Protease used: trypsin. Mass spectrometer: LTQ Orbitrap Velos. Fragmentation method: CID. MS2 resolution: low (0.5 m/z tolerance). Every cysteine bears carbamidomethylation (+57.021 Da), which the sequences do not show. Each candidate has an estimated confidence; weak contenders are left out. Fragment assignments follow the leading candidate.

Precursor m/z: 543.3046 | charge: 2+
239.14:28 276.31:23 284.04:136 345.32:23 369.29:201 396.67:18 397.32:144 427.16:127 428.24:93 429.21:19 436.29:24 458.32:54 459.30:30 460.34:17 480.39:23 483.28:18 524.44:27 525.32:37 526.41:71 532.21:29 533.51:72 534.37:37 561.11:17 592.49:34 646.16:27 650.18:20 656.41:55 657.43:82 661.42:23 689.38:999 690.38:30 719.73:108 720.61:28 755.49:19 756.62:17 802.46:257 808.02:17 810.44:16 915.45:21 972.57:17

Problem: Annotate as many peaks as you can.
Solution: y2 276.31 | y3 436.29 | y6 689.38 | y6 2+ 345.32 | y7 802.46 | y8 915.45 | y8 2+ 458.32 | b3 284.04 | b4 397.32 | b6-H2O 533.51 | a4 369.29 | y6 isotope 690.38

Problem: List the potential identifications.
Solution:
1. LGILPGVCEK (confidence 0.99)

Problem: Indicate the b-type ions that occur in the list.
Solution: b3 and b4.

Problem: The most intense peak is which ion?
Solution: At m/z 689.38 the ion is y6, which denotes the last 6 residues (PGVCEK), charge 1+.

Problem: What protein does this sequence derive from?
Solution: ATP synthase subunit 5, mitochondrial (BN1708_012331, A0A0G4L8S4), residues 403 to 412; number of other genes with the same peptide: 4.